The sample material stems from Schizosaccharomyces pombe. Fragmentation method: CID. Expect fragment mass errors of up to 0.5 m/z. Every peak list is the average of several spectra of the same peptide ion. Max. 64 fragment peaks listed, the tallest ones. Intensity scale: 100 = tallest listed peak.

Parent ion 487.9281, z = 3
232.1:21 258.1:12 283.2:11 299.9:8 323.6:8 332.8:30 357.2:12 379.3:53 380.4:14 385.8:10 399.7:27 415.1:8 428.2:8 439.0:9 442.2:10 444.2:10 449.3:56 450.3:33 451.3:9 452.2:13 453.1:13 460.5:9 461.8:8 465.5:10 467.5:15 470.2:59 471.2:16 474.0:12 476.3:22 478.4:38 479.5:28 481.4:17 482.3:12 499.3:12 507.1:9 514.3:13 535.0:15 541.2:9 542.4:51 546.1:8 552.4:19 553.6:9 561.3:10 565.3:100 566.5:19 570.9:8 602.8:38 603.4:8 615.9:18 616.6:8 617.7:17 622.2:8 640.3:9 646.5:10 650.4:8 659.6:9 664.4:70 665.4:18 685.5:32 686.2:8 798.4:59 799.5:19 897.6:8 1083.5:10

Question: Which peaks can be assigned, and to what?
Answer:
232.1  y(2) +GR
379.3  y(3) +F
450.3  y(4) +A
565.3  y(5) +D
283.2  y(5)++
664.4  y(6) +V
332.8  y(6)++
602.8  y(12)++
659.6  y(13)++ +I
258.1  b(3) +SGI
357.2  b(4) +V
428.2  b(5) +A
499.3  b(6) +A
685.5  b(8) +DA
798.4  b(9) +I
399.7  b(9)++
897.6  b(10) +V
449.3  b(10)++
507.1  b(11)++ +D
542.4  b(12)++ +A
615.9  b(13)++ +F
650.4  y(13)-H2O++
380.4  y(3) 13C
451.3  y(4) 13C
665.4  y(6) 13C
799.5  b(9) 13C

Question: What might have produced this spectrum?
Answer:
#1 SGIVAADAIVDAFGR (99%)

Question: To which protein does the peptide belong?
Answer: Probable electron transfer flavoprotein-ubiquinone oxidoreductase, mitochondrial (SPAC20G8.04c, P87111), residues 424 to 438.